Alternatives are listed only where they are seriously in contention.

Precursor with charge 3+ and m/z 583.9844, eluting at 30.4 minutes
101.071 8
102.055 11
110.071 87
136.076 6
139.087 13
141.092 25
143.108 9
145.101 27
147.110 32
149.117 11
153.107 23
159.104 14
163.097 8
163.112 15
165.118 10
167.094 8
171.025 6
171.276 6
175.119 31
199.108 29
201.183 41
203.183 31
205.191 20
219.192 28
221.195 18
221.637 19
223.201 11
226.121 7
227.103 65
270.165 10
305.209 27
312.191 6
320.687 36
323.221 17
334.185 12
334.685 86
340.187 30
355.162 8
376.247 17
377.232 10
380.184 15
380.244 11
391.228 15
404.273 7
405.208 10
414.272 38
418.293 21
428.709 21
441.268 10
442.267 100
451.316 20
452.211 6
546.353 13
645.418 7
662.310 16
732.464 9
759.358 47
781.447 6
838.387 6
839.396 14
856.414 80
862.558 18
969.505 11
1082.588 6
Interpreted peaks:
101.071: Q immonium
102.055: E immonium
110.071: H immonium
175.119: y1+
199.108: int PE-CO
221.637: b1++
227.103: int PE
270.165: b2++
334.685: b3++
340.187: int PEL
355.162: int PQE
380.184: y6++
391.228: b4++
405.208: y3+
414.272: a1+
428.709: y7++
442.267: b1+
452.211: int PPQE
662.310: y5+
759.358: y6+
781.447: b4+
839.396: y7-NH3+
856.414: y7+
969.505: y8+
1082.588: y9+
Leading candidate: [iTRAQ8plex]-HPELLPPQETER
Conf.: near certain
Elemental formula: C70[13C]7H124N21[15N]O24; Calculated mass: 1748.9364 Da; Error: -2.9 ppm; Cleavages seen: 9 of 11

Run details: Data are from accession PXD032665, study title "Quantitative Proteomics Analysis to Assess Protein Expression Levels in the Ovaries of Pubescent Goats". Sample from Capra hircus. Experimental condition: strain: Anhui white goat; material: ovary; itraq mix: prepubertal and pubertal ovaries. Protein digestion was performed with trypsin. The data come from Q Exactive HF.